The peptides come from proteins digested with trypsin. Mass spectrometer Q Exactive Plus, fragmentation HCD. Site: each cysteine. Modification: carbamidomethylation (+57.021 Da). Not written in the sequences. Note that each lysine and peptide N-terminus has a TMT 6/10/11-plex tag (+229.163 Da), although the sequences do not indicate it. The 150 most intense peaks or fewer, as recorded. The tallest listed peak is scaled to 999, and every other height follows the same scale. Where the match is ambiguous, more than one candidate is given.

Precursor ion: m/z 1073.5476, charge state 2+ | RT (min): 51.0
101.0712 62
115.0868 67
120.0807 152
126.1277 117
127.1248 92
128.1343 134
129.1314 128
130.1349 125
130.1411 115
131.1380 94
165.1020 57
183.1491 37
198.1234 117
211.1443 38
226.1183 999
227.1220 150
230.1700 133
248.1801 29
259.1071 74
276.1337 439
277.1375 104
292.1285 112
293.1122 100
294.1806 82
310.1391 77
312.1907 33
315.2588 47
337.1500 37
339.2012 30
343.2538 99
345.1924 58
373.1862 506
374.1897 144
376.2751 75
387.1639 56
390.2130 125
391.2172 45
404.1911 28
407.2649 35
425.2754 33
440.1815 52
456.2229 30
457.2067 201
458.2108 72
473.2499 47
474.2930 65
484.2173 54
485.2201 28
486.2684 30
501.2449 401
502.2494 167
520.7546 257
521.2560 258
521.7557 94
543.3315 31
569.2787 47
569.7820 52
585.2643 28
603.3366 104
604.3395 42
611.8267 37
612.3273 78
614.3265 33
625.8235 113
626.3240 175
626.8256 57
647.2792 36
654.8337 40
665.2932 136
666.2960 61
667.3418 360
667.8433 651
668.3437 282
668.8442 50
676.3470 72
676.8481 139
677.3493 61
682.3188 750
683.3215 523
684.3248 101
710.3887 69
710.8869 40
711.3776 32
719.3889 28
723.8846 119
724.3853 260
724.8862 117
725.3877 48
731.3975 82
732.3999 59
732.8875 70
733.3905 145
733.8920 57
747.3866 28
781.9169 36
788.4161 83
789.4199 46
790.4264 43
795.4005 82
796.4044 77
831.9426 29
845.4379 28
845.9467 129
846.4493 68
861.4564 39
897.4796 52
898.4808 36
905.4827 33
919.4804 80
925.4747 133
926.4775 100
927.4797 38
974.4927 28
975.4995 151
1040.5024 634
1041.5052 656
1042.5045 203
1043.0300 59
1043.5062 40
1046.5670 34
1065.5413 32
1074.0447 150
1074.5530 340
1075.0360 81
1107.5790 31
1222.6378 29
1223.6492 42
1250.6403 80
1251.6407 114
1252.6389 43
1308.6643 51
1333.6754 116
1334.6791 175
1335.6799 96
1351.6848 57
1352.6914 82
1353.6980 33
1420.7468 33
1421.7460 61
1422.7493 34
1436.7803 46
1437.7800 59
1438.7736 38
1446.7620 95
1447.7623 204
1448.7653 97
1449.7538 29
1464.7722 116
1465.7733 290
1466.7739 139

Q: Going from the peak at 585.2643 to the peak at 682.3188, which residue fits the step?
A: Observed difference: 97.0545. Matching residue: proline (P). Residue mass: 97.0528.

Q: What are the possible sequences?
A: IMEQGHDPLTLPQFQY, secure, 99%

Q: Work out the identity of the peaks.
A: 101.0712 immonium Q; 120.0807 immonium F; 126.1277 tag reporter; 127.1248 tag reporter; 128.1343 tag reporter; 129.1314 tag reporter; 130.1349 tag reporter; 130.1411 tag reporter; 131.1380 tag reporter; 183.1491 PL-CO internal; 198.1234 PQ-CO internal; 211.1443 PL internal; 226.1183 PQ internal; 227.1220 PQ internal isotope; 230.1700 intact tag; 276.1337 QF internal; 277.1375 QF internal isotope; 292.1285 y2-H2O; 293.1122 y2-NH3; 294.1806 PLT-H2O internal; 310.1391 y2; 312.1907 PLT internal; 315.2588 a1; 339.2012 LPQ internal; 343.2538 b1; 373.1862 PQF internal; 374.1897 PQF internal isotope; 404.1911 QFQ internal; 425.2754 PLTL internal; 440.1815 y3-NH3; 457.2067 y3; 458.2108 y3 isotope; 474.2930 b2; 486.2684 LPQF internal; 501.2449 PQFQ internal; 502.2494 PQFQ internal isotope; 569.2787 b8++; 569.7820 b8++ isotope; 585.2643 y4; 603.3366 b3; 604.3395 b3 isotope; 625.8235 b9++; 665.2932 y5-NH3; 666.2960 y5-NH3 isotope; 667.3418 b10-H2O++; 676.3470 b10++; 682.3188 y5; 683.3215 y5 isotope; 684.3248 y5 2nd isotope; 723.8846 b11-H2O++; 731.3975 b4; 732.3999 b4 isotope; 732.8875 b11++; 788.4161 b5; 789.4199 b5 isotope; 790.4264 b5 2nd isotope; 795.4005 y6; 796.4044 y6 isotope; 845.4379 b13++; 897.4796 a6; 898.4808 a6 isotope; 925.4747 b6; 926.4775 b6 isotope; 927.4797 b6 2nd isotope; 974.4927 b15-NH3++; 1040.5024 b7; 1041.5052 b7 isotope; 1042.5045 b7 2nd isotope; 1043.5062 b7 3rd isotope; 1222.6378 a9; 1223.6492 a9 isotope; 1250.6403 b9; 1251.6407 b9 isotope; 1252.6389 b9 2nd isotope; 1333.6754 b10-H2O; 1334.6791 b10-H2O isotope; 1335.6799 b10-H2O 2nd isotope; 1351.6848 b10; 1352.6914 b10 isotope; 1353.6980 b10 2nd isotope; 1436.7803 a11; 1437.7800 a11 isotope; 1438.7736 a11 2nd isotope; 1446.7620 b11-H2O; 1464.7722 b11

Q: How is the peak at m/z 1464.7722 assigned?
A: The ion observed at m/z 1464.7722 is b11. It represents the first 11 residues (IMEQGHDPLTL), charge 1+.

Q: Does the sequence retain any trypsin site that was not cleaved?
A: No.

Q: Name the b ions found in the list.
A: b1, b2, b3, b4, b5, b6, b7, b8, b9, b10, b11 and b13.